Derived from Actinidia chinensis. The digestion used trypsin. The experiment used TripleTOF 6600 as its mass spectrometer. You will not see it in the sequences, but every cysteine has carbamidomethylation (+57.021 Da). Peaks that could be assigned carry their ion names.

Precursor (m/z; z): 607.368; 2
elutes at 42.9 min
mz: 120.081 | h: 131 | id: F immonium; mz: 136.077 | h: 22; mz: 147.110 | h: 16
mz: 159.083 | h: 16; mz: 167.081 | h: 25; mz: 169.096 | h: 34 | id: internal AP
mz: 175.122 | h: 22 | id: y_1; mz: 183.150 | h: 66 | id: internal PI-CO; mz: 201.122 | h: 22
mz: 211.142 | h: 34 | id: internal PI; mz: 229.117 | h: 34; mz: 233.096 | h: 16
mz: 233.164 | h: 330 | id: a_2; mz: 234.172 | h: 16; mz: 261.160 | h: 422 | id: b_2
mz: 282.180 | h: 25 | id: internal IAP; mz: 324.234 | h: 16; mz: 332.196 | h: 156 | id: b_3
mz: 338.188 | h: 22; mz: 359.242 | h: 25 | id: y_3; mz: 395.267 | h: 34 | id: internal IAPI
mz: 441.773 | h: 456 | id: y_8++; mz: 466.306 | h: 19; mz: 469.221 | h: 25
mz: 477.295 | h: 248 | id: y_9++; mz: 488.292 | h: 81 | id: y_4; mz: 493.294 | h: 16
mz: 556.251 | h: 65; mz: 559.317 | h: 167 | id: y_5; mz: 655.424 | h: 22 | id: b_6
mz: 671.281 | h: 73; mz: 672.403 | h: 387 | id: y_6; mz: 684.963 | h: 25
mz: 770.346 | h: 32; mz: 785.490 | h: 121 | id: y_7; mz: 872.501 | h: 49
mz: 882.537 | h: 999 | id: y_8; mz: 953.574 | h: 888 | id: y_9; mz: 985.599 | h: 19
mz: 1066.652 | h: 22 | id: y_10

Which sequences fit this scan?
  FIAPILAEIAR, 0.99

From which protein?
Thioredoxin H-type like (CEY00_Acc23614, A0A2R6PZT2), residues 45 to 55.

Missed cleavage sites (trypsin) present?
None present.

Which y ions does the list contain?
y1, y3, y4, y5, y6, y7, y8, y9 and y10.